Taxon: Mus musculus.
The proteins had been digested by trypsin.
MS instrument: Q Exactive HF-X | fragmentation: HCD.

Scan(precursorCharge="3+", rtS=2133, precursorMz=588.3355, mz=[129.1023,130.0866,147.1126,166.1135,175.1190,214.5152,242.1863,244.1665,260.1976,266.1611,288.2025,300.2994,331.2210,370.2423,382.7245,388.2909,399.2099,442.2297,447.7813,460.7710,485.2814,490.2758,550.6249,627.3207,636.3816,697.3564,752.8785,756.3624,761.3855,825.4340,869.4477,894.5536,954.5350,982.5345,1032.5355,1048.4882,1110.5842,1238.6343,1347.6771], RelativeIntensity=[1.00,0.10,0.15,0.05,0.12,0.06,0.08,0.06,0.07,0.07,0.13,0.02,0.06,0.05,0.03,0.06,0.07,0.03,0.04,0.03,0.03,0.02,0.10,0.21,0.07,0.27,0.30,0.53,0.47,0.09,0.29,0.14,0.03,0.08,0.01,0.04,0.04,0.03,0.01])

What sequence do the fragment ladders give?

The precursor has m/z 588.3355 and charge 3+, which gives a neutral mass of 1761.985 Da.

The y-ion series, read from the C-terminus, with a start of 19.018 (water plus a proton):
y1 147.1126: +128.0948 = K
y2 260.1976: +113.0850 = L/I
y3 388.2909: +128.0933 = K
y ion 894.5536: +506.2627 = residues not identified by this step
Gap from the last y ion to MH+: 868.44 = residues not identified by this step

Start at 1.007 (a proton) and follow the b series from the N-terminus:
b ion 399.2099: +398.2026 = residues not identified by this step
b ion 627.3207: +228.1108 = maybe D + L/I, or E + V, or M + P; order not shown
b ion 756.3624: +129.0417 = E
b ion 869.4477: +113.0853 = L/I
b ion 982.5345: +113.0868 = L/I
b ion 1110.5842: +128.0497 = Q
b ion 1238.6343: +128.0501 = Q

Given the precursor mass, the b ion at 1238.6343 and the y ion at 388.2909 break bonds that are 137.07 apart: H

Together the steps give <gap 398.2026><gap 228.1108>ELLQQHKLK, with each open stretch written as its mass. Mass does not tell L from I, so L stands for either.

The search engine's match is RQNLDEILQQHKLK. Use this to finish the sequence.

The gap of 398.2026 is RQN, calculated 398.203.
The gap of 228.1108 is LD, calculated 228.111.
Its calculated mass is 1761.985 Da, and the precursor gives 1761.985.

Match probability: 99%
Fragment ions: [(129.1023, "y1-H2O"), (130.0866, "y1-NH3"), (147.1126, "y1"), (242.1863, "y2-H2O"), (260.1976, "y2"), (382.7245, "y6-NH3++"), (388.2909, "y3"), (399.2099, "b3"), (447.7813, "y7++"), (627.3207, "b5"), (636.3816, "y5-NH3"), (756.3624, "b6"), (869.4477, "b7"), (894.5536, "y7"), (954.5350, "a8"), (982.5345, "b8"), (1110.5842, "b9"), (1238.6343, "b10")]